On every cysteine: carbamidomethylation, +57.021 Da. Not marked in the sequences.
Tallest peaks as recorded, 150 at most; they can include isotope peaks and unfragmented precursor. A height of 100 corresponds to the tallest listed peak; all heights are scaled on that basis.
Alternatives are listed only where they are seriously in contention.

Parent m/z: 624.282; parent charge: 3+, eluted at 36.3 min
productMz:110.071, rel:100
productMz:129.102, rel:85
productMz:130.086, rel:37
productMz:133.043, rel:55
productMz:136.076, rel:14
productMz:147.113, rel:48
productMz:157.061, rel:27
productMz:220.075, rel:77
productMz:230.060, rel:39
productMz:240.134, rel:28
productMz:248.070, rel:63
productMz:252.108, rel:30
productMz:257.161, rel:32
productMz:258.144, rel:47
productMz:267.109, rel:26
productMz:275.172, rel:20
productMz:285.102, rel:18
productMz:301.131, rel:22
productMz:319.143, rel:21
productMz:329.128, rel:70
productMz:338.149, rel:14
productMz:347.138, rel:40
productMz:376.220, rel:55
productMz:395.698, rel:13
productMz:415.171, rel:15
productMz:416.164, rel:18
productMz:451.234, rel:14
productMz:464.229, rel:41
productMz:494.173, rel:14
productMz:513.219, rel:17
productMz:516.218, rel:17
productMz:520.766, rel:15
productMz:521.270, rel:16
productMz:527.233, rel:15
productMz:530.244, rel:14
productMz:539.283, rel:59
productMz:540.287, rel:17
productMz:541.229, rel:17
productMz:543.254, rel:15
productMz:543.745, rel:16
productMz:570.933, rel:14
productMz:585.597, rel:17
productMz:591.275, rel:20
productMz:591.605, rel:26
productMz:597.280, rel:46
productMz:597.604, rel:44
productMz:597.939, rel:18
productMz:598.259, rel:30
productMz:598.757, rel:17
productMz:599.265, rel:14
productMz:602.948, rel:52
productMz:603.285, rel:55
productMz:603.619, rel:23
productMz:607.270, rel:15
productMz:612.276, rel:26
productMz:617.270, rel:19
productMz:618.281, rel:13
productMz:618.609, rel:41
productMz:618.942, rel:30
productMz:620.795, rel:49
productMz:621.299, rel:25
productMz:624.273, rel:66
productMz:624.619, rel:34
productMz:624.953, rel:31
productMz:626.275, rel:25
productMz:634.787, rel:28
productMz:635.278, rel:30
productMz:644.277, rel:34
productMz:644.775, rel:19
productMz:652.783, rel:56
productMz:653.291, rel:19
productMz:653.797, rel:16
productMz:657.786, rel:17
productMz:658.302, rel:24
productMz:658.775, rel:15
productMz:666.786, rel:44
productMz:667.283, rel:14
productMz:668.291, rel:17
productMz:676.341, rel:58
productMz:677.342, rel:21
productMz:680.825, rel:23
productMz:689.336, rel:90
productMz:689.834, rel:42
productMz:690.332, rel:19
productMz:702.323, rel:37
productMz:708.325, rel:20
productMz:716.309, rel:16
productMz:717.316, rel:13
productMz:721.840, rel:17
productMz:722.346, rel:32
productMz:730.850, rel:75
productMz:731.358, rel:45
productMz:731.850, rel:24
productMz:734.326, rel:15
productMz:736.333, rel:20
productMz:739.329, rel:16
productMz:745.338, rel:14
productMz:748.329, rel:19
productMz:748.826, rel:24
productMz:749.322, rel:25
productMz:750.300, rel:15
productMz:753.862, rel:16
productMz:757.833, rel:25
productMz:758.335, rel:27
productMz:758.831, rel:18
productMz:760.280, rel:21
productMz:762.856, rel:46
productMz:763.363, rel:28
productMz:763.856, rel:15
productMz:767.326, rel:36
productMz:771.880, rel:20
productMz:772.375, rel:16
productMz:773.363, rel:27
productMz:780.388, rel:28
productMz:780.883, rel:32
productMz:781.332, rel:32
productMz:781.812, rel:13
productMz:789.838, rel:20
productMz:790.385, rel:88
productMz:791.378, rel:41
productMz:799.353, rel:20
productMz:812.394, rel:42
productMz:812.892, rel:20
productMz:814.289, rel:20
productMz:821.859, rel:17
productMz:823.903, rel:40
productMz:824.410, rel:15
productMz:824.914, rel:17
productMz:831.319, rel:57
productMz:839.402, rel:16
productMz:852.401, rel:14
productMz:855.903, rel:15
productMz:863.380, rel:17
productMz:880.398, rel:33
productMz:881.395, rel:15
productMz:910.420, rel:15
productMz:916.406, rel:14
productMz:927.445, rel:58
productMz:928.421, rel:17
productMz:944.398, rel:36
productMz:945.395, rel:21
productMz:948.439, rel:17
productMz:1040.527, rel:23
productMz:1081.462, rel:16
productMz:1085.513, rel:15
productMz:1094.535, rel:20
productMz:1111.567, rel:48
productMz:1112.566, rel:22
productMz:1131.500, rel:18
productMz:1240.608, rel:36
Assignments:
ion	m/z
y1 +K	147.113
y2 +Q	275.172
y3 +T	376.220
y4 +Y	539.283
y5 +H	676.341
y6 +N	790.385
y6++	395.698
y7 +H	927.445
y7++	464.229
y8 +L	1040.527
y8++	520.766
y9 +A	1111.567
y10 +E	1240.608
y11++ +H	689.336
y12++ +M[Oxidation]	762.856
y13++ +V	812.394
y14++ +S	855.903
b2 +CS	248.070
b3 +V	347.138
b4 +M[Oxidation]	494.173
b6 +HE	760.280
b7 +A	831.319
b7++	416.164
b8 +L	944.398
b9 +H	1081.462
b9++	541.229
b10++ +N	598.259
b11++ +H	666.786
b12++ +Y	748.329
y1-H2O	129.102
y1-NH3	130.086
y2-H2O	257.161
y2-NH3	258.144
y4-H2O	521.270
y6-NH3	773.363
y7-NH3	910.420
y9-NH3	1094.535
y11-NH3++	680.825
y12-H2O++	753.862
y13-CH4SO++	780.388
y14-CH4SO++	823.903
b2-H2O	230.060
b3-H2O	329.128
b8-CH4SO	880.398
b10-CH4SO	1131.500
b11-H2O++	657.786
b13-H2O++	789.838
a1	133.043
a2	220.075
a3	319.143
a8	916.406
precursor-CH4SO+++	602.948
precursor-H2O+++	618.281
precursor-NH3+++	618.609
int HN	252.108
int HE	267.109
int M[Oxidation]H	285.102
int HY	301.131
int HEA	338.149
int NHY	415.171
int HEAL	451.234
int NHYT	516.218
Imm-H	110.071
Imm-Y	136.076
y4 isotope	540.287
b10++ isotope	598.757
precursor-CH4SO+++ isotope	603.285
precursor-CH4SO+++ 2nd isotope	603.619
precursor-NH3+++ isotope	618.942
b11++ isotope	667.283
y5 isotope	677.342
y11++ isotope	689.834
y11++ 2nd isotope	690.332
b12++ isotope	748.826
b12++ 2nd isotope	749.322
y12++ isotope	763.363
y13-CH4SO++ isotope	780.883
y13++ isotope	812.892
y14-CH4SO++ isotope	824.410
y14-CH4SO++ 2nd isotope	824.914
b8-CH4SO isotope	881.395
b8 isotope	945.395
y9 isotope	1112.566
Peptide call: CSVM[Oxidation]HEALHNHYTQK (confidence 0.99)
Modified residues: oxidation on M4; Chemical formula: C78H119N25O25S2; Theoretical neutral mass: 1869.8250 Da; Intensity explained: 62%; Bonds covered: 14 of 14; Observed mass: 1869.824 Da; Specificity: one end was not made by the enzyme

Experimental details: Sample source (organism): Rattus norvegicus. The proteins underwent trypsin digestion. Instrument: Orbitrap Exploris 480 (fragmentation by HCD).